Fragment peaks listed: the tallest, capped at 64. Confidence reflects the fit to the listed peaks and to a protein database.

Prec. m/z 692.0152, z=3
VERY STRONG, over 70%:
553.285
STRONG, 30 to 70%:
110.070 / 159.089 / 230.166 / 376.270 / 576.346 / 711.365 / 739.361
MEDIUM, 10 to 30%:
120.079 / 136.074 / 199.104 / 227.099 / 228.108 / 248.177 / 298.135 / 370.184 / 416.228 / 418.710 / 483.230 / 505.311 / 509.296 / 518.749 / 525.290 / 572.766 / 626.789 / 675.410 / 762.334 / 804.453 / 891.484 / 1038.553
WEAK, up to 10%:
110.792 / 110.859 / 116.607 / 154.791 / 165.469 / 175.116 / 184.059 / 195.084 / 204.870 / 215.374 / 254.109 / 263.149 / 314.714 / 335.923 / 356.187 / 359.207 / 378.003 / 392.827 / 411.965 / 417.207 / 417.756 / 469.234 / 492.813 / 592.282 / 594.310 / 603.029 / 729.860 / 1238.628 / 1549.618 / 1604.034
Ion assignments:
ion	m/z
y1 +K[TMT6plex]	376.270
y2 +E	505.311
y3 +A	576.346
y4 +V	675.410
y5 +E	804.453
y6 +S	891.484
y7 +F	1038.553
y9 +EA	1238.628
b1 +[TMT6plex]-E	359.207
b2 +G	416.228
b3 +H	553.285
b4 +W	739.361
b4^2	370.184
b5^2 +P	418.710
b6^2 +E	483.230
b7^2 +A	518.749
b8^2 +F	592.282
b9-18^2	626.789
a3	525.290
a4	711.365
int. GH	195.084
int. PE-28	199.104
int. PE	227.099
int. PEA	298.135
H immonium	110.070
F immonium	120.079
W immonium	159.089
tag ion	230.166
Best candidate: [TMT6plex]-EGHWPEAFSEVAEK[TMT6plex] [very high, 99%]
Molecular formula: C89[13C]8H142N20[15N]2O28 | Theoretical neutral mass: 2073.0573 Da | Explained intensity: 75% | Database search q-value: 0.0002 | Protein match: Probable RNA-binding protein EIF1AD (Eif1ad, Q3THJ3) | Protein's organism: Mus musculus | Residues the ladder does not order: none

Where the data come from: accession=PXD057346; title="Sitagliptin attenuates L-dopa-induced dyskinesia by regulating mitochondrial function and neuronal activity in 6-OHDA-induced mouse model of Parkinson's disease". In terms of species, the sample is from Mus musculus. Striatal proteins digested on S-Trap with trypsin/LysC, TMT 11-plex labelled, pooled, high-pH reversed-phase fractionated into 24 fractions; nanoLC on C18 with Orbitrap Exploris 240 plus FAIMS Pro (CV -45/-60), HCD MS/MS. Sample details: run type: fraction series; material: striatum; mixed conditions: vehicle + L-dopa and sitagliptin + L-dopa; fraction: fraction 11. Proteins were subjected to digestion with trypsin. The instrument in this experiment was Orbitrap Exploris 240; ions were fragmented by HCD.